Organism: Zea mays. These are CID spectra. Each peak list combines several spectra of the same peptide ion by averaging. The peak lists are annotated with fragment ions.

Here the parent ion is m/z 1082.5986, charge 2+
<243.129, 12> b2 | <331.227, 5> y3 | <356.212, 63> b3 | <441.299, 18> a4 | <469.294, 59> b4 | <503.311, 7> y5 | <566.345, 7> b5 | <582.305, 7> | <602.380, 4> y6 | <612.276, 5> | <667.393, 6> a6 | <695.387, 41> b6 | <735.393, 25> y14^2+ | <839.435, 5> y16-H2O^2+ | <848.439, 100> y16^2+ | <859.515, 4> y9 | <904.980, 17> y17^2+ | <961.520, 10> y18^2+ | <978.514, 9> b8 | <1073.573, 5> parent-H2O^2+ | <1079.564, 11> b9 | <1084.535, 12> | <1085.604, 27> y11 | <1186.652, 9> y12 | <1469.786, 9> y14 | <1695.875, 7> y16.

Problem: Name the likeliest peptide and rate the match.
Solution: IELLPEPWTPESGLVTAALK - firm, 99%